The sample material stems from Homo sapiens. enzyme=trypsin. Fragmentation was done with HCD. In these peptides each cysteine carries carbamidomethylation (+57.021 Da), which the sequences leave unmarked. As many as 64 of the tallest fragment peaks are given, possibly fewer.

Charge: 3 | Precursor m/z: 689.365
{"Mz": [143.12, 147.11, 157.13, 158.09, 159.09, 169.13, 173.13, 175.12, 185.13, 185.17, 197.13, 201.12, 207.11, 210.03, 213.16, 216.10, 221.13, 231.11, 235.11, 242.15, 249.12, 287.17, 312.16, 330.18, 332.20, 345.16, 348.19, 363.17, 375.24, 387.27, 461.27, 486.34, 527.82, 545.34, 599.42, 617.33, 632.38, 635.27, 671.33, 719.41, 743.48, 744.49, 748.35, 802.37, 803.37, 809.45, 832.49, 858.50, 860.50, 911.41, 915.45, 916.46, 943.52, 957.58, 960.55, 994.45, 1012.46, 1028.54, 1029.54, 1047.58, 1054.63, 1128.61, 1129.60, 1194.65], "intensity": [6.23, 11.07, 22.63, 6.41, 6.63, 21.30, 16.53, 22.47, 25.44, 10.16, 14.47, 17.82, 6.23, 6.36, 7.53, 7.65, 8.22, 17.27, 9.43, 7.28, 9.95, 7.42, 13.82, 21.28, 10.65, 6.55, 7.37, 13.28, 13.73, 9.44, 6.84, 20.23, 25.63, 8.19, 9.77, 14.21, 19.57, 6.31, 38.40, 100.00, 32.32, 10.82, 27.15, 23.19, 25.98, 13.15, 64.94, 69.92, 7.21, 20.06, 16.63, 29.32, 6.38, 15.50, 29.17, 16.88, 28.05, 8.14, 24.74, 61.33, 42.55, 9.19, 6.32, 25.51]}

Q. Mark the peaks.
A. 158.09 (y1-NH3+), 175.12 (y1+), 312.16 (int PVN[+0.9840]), 387.27 (y3+), 486.34 (y4+), 527.82 (y10++), 599.42 (y5+), 635.27 (b5+), 743.48 (y7+), 748.35 (b6+), 858.50 (y8+), 911.41 (b7+), 957.58 (y9+), 994.45 (b8-H2O+), 1012.46 (b8+), 1054.63 (y10+)

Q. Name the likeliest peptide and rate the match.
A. KDFEDLYTPVN[+0.9840]GSIVIVR
Reliability: confident

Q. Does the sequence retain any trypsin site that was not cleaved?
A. 1 found, after K1.

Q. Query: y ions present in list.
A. y1, y3, y4, y5, y7, y8, y9 and y10.

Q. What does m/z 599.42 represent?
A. m/z 599.42 is assigned as y5+, that is, the last 5 residues (IVIVR), charge 1+.